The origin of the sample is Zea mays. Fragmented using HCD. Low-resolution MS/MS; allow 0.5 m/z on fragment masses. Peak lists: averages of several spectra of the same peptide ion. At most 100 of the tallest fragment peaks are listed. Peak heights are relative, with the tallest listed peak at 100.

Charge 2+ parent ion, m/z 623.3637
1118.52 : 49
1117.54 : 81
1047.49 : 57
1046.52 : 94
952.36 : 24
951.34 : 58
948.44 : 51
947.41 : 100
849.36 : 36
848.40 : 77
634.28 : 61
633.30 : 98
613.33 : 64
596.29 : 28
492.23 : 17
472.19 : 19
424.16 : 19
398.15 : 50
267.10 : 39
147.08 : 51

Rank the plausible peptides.
1) KAVVTNPLFEK, probability 99%

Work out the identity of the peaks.
147.08 y_1 | 633.30 y_5 | 848.40 y_7 | 947.41 y_8 | 1046.52 y_9 | 1117.54 y_10 | 398.15 b_4 | 613.33 b_6 | 596.29 b_6-NH3 | 849.36 y_7 13C | 948.44 y_8 13C | 1047.49 y_9 13C | 1118.52 y_10 13C

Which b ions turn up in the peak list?
b4 and b6.

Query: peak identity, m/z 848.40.
At m/z 848.40 the ion is y_7, which denotes the last 7 residues (TNPLFEK), charge 1+.